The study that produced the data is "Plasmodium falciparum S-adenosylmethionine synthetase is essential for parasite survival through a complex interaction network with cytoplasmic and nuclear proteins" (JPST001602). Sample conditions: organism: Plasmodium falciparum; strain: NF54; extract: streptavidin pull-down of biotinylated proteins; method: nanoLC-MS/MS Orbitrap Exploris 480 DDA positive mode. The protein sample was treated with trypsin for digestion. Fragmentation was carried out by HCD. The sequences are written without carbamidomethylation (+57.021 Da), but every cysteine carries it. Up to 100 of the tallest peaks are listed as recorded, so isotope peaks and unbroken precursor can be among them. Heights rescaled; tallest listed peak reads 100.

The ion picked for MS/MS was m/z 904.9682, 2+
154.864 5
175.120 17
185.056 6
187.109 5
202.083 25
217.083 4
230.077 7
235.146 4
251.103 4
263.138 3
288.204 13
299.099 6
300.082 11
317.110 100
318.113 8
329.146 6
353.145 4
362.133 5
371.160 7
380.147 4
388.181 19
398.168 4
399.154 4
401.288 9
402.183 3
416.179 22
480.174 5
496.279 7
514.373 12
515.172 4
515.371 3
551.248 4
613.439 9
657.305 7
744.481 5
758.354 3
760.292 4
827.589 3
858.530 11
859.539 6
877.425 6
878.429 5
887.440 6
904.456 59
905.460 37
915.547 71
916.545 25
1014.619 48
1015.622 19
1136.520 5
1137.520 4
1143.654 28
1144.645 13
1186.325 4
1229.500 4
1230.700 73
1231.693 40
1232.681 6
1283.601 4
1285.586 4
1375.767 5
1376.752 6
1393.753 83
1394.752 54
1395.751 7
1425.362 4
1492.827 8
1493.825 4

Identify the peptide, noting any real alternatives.
SNDVYSEVGNMVLILR 0.99

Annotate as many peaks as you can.
b3 = 317.110, y12 = 1393.753, y11 = 1230.700, y8 = 915.547, y12 13C = 1394.752, y9 = 1014.619, y11 13C = 1231.693, y10 = 1143.654, y8 13C = 916.545, b2 = 202.083, b4 = 416.179, a4 = 388.181, y9 13C = 1015.622, y1 = 175.120, y2 = 288.204, y4 = 514.373, y7 = 858.530, b3-NH3 = 300.082, y3 = 401.288, y5 = 613.439, b3 13C = 318.113, y13 = 1492.827, y12 13C2 = 1395.751, int. ND = 230.077, y7 13C = 859.539, int. NDV = 329.146, b2-NH3 = 185.056, b3-H2O = 299.099, int. YSE-H2O = 362.133, y6 = 744.481, int. SE = 217.083, y13 13C = 1493.825, int. YS = 251.103, b4-NH3 = 399.154, b4-H2O = 398.168, int. VY-CO = 235.146, int. YSE = 380.147, int. VY = 263.138, int. VGNM = 402.183